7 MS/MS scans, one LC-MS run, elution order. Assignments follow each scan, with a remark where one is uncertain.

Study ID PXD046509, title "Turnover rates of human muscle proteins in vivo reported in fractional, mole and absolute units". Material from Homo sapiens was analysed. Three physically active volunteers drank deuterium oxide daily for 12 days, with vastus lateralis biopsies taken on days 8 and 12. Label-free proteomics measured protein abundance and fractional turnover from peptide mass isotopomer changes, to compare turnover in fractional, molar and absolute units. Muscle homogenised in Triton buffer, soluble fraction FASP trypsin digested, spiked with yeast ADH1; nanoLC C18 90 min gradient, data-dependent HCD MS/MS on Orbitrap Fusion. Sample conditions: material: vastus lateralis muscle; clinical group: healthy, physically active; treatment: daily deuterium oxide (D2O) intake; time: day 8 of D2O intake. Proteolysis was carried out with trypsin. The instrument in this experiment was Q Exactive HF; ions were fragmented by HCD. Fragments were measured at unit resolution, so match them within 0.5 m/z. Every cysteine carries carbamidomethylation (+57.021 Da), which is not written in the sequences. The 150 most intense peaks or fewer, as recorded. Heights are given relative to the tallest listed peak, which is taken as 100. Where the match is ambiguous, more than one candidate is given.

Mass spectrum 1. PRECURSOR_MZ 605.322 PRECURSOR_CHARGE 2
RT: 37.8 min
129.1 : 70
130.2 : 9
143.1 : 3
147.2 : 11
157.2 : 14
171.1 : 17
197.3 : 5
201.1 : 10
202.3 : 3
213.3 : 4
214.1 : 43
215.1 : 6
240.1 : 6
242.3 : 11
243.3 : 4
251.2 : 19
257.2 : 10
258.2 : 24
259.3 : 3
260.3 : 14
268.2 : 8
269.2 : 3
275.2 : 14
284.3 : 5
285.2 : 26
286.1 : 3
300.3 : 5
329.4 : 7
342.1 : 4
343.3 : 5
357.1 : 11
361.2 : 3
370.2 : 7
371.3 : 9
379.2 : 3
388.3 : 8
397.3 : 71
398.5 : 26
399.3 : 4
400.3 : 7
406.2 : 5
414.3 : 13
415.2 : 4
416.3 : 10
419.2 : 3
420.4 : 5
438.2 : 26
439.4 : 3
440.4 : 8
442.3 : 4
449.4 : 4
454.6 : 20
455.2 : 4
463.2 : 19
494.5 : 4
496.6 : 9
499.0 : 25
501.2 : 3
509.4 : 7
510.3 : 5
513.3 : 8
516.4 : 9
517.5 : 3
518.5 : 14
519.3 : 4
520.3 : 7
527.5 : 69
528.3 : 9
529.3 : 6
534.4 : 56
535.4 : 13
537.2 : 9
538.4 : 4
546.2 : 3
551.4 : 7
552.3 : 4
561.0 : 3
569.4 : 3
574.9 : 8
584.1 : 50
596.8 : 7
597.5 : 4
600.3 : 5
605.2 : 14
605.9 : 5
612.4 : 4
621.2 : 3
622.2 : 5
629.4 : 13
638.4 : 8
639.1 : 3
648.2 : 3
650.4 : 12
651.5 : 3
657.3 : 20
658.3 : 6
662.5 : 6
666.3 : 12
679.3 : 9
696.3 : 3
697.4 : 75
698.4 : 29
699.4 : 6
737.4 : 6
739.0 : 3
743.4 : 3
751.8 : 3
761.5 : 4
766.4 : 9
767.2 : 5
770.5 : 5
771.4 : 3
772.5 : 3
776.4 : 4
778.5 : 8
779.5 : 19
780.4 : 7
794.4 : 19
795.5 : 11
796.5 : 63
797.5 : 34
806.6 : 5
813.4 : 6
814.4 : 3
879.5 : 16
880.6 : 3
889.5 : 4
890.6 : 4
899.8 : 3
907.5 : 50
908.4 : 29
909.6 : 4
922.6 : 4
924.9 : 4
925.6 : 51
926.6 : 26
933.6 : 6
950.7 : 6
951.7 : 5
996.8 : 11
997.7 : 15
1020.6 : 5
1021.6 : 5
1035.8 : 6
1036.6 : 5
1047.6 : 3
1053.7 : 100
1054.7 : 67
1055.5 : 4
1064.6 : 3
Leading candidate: (+43.01)-IGAEVYHHLK 85%
Share of listed intensity explained: 49%
Bonds covered: 9 of 9
Peak annotations: 1053.7 = y9, 697.4 = y5, 397.3 = y3, 129.1 = a1, 527.5 = y9^2, 1054.7 = y9+i, 796.5 = y6, 534.4 = y4, 925.6 = y7, 214.1 = b2, 797.5 = y6+i, 698.4 = y5+i, 285.2 = b3, 926.6 = y7+i, 499.0 = y8^2, 260.3 = y2, 157.2 = b1, 535.4 = y4+i, 414.3 = b4, 242.3 = y2-H2O, 147.2 = y1, 257.2 = a3, 516.4 = y4-H2O, 513.3 = b5, 813.4 = b7, 415.2 = b4+i, 517.5 = y4-H2O+i, 814.4 = b7+i

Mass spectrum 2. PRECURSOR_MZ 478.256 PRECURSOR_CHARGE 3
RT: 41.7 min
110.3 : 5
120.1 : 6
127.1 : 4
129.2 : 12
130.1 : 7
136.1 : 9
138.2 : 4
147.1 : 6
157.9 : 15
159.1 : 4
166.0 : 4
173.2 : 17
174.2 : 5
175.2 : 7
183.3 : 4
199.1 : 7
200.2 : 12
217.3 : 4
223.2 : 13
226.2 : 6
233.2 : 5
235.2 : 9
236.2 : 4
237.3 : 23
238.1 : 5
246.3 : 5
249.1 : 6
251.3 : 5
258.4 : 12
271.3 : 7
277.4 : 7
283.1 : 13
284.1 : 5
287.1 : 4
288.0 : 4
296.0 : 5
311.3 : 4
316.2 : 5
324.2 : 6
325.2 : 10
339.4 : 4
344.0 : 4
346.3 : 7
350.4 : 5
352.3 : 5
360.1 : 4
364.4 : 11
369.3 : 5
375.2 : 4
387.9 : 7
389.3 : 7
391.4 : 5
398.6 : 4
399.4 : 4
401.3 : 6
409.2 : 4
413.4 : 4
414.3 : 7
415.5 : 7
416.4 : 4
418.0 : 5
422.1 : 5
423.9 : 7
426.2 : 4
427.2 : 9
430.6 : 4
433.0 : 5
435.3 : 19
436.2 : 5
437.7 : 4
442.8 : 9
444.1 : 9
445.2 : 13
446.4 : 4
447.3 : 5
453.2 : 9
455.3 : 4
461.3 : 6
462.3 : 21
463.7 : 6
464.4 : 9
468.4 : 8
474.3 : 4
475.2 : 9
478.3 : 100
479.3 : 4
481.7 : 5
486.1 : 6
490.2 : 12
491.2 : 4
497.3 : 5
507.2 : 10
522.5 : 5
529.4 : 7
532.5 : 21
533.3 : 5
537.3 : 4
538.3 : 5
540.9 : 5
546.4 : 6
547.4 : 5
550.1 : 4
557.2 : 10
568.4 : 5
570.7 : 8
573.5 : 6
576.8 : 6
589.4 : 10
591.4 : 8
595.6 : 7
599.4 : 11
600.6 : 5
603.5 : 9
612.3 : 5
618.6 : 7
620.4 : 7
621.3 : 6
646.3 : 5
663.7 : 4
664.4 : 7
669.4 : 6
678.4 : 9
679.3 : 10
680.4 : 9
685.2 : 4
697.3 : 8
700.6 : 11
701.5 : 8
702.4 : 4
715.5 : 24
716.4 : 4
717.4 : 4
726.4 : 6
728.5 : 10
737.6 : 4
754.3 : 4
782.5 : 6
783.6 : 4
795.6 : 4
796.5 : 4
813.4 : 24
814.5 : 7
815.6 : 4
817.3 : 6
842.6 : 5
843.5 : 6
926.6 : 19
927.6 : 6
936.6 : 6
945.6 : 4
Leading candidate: (+43.01)-NLVHIITHGEEK 85%
Share of listed intensity explained: 14%
Bonds covered: 8 of 11
Peak annotations: 813.4 = y7, 532.5 = y9^2, 462.3 = y4, 926.6 = y8, 157.9 = b1, 599.4 = y5, 507.2 = b4, 620.4 = b5, 271.3 = b2, 814.5 = y7+i, 927.6 = y8+i, 147.1 = y1, 418.0 = b7^2

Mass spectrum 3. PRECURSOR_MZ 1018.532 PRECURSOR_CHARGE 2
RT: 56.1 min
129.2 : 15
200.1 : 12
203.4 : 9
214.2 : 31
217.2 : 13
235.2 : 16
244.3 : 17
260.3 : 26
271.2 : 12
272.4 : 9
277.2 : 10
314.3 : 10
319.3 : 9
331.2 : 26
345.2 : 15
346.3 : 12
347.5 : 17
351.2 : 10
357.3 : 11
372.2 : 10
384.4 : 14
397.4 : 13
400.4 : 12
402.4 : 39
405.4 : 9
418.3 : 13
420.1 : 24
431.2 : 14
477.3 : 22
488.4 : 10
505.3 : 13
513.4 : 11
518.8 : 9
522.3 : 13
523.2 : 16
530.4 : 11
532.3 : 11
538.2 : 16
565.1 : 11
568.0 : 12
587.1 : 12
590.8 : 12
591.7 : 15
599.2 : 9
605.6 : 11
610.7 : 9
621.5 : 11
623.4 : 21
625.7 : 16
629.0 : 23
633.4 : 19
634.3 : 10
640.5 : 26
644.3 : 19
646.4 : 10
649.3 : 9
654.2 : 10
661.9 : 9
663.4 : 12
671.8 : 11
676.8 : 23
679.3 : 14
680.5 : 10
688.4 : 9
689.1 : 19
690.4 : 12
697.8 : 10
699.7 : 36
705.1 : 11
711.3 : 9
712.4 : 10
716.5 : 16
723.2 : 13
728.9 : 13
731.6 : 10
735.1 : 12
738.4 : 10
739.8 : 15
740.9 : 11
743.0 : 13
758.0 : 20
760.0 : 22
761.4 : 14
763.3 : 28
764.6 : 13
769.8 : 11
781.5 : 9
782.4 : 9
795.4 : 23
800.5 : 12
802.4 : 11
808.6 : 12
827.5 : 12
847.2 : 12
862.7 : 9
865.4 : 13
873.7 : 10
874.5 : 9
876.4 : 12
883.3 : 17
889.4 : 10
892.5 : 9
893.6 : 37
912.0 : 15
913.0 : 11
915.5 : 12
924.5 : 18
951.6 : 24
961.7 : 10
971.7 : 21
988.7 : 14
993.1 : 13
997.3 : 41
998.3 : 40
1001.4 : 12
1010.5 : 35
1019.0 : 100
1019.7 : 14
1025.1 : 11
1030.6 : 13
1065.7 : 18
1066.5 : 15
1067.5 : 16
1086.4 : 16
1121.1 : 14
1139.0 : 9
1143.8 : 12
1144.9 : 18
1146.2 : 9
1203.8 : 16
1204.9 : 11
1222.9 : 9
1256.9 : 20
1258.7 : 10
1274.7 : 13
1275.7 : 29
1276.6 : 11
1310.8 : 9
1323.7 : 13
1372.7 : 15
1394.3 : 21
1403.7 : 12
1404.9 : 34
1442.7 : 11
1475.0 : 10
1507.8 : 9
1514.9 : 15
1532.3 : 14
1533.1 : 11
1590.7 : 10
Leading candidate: (+43.01)-AVGPHQFLGDQEAIQAAIK 75%
Peak annotations: 402.4 = y4, 893.6 = b8, 214.2 = b2, 260.3 = y2, 331.2 = y3, 629.0 = y12^2, 971.7 = y9, 1256.9 = y12, 633.4 = b6, 1065.7 = b10, 129.2 = y1-H2O, 1066.5 = b10+i, 384.4 = y4-H2O, 505.3 = b5, 271.2 = b3, 1143.8 = y11, 1403.7 = y13, 513.4 = y5-NH3, 530.4 = y5, 314.3 = y3-NH3, 961.7 = y18^2, 634.3 = b6+i

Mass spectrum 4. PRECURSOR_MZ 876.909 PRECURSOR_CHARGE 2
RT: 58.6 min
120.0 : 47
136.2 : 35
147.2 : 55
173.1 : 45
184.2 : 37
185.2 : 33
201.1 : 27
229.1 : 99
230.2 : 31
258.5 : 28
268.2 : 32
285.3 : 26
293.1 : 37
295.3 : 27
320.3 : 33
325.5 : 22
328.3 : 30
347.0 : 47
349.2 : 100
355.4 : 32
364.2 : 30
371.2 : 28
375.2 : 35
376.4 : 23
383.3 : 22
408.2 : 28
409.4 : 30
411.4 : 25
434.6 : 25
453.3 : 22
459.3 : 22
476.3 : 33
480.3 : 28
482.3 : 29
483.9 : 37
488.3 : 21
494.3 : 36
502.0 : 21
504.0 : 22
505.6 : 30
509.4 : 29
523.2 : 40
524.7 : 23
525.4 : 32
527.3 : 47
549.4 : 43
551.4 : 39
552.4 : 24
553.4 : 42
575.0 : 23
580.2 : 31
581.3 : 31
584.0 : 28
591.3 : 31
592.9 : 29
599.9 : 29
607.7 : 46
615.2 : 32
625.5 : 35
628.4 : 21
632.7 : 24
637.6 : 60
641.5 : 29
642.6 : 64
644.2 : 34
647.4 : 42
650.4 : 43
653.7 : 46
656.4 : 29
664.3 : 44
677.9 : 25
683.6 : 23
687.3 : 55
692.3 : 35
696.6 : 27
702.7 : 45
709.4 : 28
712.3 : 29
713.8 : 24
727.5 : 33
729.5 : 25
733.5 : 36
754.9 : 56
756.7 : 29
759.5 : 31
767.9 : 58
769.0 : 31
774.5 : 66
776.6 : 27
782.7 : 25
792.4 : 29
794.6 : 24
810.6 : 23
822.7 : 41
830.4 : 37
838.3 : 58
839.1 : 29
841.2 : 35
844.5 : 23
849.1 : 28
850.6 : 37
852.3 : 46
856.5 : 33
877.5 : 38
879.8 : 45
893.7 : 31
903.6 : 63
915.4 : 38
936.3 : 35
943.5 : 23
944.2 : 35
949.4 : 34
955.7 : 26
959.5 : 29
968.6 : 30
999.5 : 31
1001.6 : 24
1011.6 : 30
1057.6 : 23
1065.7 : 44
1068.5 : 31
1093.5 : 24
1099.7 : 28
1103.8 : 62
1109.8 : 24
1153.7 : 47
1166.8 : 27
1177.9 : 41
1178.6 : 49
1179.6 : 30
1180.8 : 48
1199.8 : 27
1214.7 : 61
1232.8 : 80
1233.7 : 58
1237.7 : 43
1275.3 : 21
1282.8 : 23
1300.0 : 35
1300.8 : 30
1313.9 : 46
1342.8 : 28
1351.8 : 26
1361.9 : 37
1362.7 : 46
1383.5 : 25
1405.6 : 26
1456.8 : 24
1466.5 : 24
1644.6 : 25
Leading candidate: (+43.01)-NAYEESLEHLETFK 75%
Peak annotations: 229.1 = b2, 1232.8 = y10, 774.5 = y6, 903.6 = y7, 1103.8 = y9, 637.6 = y5, 1233.7 = y10+i, 147.2 = y1, 120.0 = Imm-F, 650.4 = b5, 850.6 = b7, 1361.9 = y11, 136.2 = Imm-Y, 375.2 = b3-NH3, 364.2 = a3, 709.4 = a6, 201.1 = a2

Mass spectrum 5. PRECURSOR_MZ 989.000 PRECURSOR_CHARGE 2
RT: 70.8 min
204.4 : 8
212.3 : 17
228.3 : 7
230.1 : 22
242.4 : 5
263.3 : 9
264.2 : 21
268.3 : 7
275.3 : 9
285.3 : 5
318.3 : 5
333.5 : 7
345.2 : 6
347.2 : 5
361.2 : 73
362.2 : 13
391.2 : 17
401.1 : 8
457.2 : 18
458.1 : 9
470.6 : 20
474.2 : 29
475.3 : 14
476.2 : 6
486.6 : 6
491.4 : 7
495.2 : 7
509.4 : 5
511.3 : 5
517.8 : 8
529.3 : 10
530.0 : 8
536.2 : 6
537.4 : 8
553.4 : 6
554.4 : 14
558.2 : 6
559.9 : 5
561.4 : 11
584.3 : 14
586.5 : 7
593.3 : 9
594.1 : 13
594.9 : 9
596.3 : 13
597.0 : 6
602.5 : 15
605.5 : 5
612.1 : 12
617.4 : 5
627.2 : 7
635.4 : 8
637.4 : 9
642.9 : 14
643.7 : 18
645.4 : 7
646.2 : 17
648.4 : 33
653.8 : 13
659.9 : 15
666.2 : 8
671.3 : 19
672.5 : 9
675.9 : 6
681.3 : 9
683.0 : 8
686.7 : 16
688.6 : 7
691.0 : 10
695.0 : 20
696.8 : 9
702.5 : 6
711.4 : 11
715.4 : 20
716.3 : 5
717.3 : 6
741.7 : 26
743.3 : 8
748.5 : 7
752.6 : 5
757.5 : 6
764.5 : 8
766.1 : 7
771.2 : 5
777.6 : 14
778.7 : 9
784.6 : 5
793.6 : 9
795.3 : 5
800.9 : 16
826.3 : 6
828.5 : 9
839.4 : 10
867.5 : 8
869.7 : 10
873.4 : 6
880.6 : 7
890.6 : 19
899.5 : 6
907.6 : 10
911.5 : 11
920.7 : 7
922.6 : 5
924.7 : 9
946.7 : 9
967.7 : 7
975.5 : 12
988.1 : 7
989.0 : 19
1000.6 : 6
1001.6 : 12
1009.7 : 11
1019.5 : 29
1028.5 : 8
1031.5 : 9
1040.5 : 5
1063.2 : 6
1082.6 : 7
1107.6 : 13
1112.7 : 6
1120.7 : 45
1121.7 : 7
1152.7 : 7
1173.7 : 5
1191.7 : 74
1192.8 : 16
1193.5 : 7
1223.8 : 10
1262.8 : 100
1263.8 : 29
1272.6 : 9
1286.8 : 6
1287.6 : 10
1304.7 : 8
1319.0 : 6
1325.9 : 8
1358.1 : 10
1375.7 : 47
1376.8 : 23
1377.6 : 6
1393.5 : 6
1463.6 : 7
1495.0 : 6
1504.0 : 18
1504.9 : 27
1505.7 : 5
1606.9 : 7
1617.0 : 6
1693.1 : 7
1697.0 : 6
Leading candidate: (+43.01)-SVMLQIAATELEKEESR 85%
Share of listed intensity explained: 39%
Bonds covered: 12 of 16
Peak annotations: 1262.8 = y11, 1191.7 = y10, 361.2 = b3, 1375.7 = y12, 1120.7 = y9, 648.4 = y5, 474.2 = b4, 1263.8 = y11+i, 1019.5 = y8, 1376.8 = y12+i, 230.1 = b2, 715.4 = b6, 890.6 = y7, 1504.0 = y13, 391.2 = y3, 1192.8 = y10+i, 602.5 = b5, 777.6 = y6, 584.3 = b5-H2O, 362.2 = b3+i, 596.3 = y10^2, 1001.6 = y8-H2O, 839.4 = b8-H2O, 1121.7 = y9+i, 1617.0 = y14, 873.4 = y7-NH3, 1173.7 = y10-H2O, 716.3 = b6+i

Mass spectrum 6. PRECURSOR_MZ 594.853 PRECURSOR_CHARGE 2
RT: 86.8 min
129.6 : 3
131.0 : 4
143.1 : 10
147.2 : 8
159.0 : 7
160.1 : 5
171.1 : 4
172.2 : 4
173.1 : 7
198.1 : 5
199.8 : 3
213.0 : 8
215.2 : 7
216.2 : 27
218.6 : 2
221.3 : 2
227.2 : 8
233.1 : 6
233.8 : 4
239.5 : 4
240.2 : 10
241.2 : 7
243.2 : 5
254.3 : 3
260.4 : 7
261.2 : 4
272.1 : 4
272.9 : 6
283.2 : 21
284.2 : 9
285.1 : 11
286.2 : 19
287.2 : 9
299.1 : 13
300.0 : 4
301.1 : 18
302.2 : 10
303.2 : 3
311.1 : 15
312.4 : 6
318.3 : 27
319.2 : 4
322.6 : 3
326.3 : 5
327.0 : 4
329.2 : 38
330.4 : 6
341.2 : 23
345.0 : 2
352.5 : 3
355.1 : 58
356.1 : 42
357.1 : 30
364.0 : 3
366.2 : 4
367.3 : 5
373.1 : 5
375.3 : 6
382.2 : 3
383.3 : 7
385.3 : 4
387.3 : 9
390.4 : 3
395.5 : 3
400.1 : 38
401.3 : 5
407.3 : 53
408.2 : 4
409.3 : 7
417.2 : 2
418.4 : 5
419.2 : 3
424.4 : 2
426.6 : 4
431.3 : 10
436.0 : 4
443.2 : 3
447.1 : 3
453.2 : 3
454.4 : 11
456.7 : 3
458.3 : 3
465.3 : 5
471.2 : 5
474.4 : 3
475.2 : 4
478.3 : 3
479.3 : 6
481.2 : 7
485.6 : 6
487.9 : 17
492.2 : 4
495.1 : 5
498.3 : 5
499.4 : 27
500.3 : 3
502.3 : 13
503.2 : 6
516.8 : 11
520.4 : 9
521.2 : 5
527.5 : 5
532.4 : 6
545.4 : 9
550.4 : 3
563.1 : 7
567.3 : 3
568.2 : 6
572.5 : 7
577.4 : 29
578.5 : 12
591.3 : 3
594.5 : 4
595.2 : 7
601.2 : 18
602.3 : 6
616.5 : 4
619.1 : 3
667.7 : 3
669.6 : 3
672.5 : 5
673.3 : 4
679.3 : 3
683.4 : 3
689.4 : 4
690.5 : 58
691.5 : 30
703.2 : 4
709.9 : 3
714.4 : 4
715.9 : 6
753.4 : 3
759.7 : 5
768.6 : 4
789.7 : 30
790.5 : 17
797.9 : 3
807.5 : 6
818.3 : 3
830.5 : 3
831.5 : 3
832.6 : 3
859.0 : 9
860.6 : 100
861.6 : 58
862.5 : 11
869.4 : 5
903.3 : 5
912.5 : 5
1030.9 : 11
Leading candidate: (+43.01)-DGIAVIGIFLK 70%; else (+43.01)-DGLAVLGIFLK 15%
Leucine and isoleucine cannot be told apart here.
Peak annotations (best match): 860.6 = y8, 690.5 = y6, 861.6 = y8+i, 407.3 = y3, 400.1 = b4, 329.2 = b3, 691.5 = y6+i, 789.7 = y7, 577.4 = y5, 499.4 = b5, 216.2 = b2, 301.1 = a3, 790.5 = y7+i, 311.1 = b3-H2O, 502.3 = y4-H2O, 578.5 = y5+i, 1030.9 = y10, 520.4 = y4, 147.2 = y1, 159.0 = b1, 260.4 = y2, 401.3 = b4+i, 198.1 = b2-H2O, 408.2 = y3+i, 382.2 = b4-H2O, 500.3 = b5+i

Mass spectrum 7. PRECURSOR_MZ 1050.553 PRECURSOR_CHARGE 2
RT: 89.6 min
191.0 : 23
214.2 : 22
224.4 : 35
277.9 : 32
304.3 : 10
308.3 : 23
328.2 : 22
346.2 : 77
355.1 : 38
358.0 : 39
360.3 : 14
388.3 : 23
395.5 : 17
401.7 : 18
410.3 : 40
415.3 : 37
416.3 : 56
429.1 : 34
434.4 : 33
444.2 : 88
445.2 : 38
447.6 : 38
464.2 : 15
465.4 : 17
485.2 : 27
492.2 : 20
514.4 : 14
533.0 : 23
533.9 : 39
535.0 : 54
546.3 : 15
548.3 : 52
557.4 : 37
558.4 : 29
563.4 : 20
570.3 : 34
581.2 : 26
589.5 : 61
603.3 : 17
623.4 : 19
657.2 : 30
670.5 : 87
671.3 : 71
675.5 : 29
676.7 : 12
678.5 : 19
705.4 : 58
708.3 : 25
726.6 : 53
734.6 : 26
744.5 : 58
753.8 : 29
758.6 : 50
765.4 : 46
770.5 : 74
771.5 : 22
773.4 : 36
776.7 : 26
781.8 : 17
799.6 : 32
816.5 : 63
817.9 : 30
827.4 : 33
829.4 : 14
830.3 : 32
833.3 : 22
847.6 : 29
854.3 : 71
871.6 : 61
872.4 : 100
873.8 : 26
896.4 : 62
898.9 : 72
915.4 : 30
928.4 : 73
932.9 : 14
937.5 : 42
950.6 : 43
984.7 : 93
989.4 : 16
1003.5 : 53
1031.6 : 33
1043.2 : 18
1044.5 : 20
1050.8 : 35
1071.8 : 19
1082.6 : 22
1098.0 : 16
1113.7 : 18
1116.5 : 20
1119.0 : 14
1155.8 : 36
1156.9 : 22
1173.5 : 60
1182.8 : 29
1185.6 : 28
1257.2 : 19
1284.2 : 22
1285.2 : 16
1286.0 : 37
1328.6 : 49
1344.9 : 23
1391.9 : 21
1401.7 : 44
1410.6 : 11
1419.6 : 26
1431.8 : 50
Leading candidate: (+43.01)-VADDLLFEGLLTPEGAQIR 90%
Share of listed intensity explained: 19%
Bonds covered: 9 of 18
Peak annotations: 984.7 = y9, 444.2 = b4, 670.5 = b6, 770.5 = y7, 928.4 = b8-H2O, 871.6 = y8, 416.3 = y3, 1003.5 = b9, 557.4 = b5, 771.5 = y7+i, 214.2 = b2, 1116.5 = b10, 1098.0 = y10, 829.4 = y15^2